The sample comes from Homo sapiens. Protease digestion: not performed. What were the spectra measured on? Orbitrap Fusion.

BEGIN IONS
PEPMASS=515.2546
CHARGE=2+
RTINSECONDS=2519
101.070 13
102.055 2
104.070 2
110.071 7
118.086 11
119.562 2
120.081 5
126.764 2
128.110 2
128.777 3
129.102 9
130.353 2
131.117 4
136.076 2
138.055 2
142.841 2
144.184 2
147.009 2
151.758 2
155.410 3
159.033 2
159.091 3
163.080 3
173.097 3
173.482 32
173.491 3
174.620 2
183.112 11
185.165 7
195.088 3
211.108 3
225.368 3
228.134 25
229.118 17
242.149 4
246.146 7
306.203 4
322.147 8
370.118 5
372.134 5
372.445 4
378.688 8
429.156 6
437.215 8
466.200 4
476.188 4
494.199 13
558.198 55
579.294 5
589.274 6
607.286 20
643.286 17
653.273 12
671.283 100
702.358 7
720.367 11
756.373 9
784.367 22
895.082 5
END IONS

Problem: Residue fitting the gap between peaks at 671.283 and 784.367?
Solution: The spacing comes out at 113.084. That corresponds to leucine or isoleucine (L/I), residue mass 113.084.

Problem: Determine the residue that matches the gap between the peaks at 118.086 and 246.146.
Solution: The gap equals 128.060 and corresponds to glutamine (Q), which has a residue mass of 128.059.

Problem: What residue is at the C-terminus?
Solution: It is valine (V).

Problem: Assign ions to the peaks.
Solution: 118.086 -> y1; 246.146 -> y2; 372.134 -> b3; 429.156 -> b4; 558.198 -> b5; 671.283 -> b6; 784.367 -> b7; 228.134 -> y2-H2O; 229.118 -> y2-NH3; 494.199 -> b5-CH4SO; 607.286 -> b6-CH4SO; 653.273 -> b6-H2O; 720.367 -> b7-CH4SO; 643.286 -> a6; 756.373 -> a7; 195.088 -> internal HG; 242.149 -> internal LQ; 437.215 -> internal HGEI; 101.070 -> imm Q; 102.055 -> imm E; 110.071 -> imm H

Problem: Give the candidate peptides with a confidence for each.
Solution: SM[Oxidation]HGEILQV, 99%

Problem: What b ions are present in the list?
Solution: b3, b4, b5, b6 and b7.

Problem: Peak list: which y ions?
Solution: y1 and y2.

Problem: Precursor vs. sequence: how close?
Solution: Using the theoretical m/z of 515.2553, one obtains an error of -1.4 ppm.